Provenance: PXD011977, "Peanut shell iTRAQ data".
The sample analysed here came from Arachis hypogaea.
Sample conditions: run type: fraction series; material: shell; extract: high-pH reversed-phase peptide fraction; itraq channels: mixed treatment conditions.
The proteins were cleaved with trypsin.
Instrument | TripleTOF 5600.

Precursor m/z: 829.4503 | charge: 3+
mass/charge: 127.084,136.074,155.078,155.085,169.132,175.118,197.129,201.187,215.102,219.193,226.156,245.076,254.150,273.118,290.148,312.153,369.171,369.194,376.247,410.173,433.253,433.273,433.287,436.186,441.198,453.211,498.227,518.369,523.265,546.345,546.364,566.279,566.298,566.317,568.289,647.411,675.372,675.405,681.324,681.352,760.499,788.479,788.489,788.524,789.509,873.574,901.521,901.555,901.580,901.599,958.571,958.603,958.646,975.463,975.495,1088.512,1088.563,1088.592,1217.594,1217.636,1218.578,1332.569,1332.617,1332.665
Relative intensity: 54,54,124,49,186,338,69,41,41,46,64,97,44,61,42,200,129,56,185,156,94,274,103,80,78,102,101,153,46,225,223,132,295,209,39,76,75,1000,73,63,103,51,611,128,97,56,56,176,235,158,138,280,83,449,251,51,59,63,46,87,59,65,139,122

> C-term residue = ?
Arginine, written R.

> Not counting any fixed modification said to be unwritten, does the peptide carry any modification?
Yes, the peptide has an iTRAQ 8-plex tag on the N-terminus.

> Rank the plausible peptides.
(+304.21)-AGIELLGPVDEIFFDIYDR
Match confidence: almost certain

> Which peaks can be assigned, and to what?
175.118 [y(1) +R], 290.148 [y(2) +D], 453.211 [y(3) +Y], 566.298 [y(4) +I], 681.324 [y(5) +D], 975.463 [y(7) +FF], 1088.563 [y(8) +I], 1217.594 [y(9) +E], 1332.617 [y(10) +D], 376.247 [b(1) +(+304.21)-A], 433.273 [b(2) +G], 546.364 [b(3) +I], 675.405 [b(4) +E], 788.479 [b(5) +L], 901.580 [b(6) +L], 958.603 [b(7) +G], 273.118 [y(2)-NH3], 436.186 [y(3)-NH3], 518.369 [a(3)], 647.411 [a(4)], 873.574 [a(6)], 197.129 [internal-PV], 215.102 [internal-VD], 245.076 [internal-DE], 254.150 [internal-GPV], 410.173 [internal-FFD], 441.198 [internal-PVDE], 136.074 [imm. Y]

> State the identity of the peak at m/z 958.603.
m/z 958.603 represents b(7), namely the first 7 residues (AGIELLG), charge 1+.

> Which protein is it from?
Guanosine nucleotide diphosphate dissociation inhibitor (Ahy_A03g010704, A0A445DN92), residues 382 to 400; number of other genes with the same peptide: 1.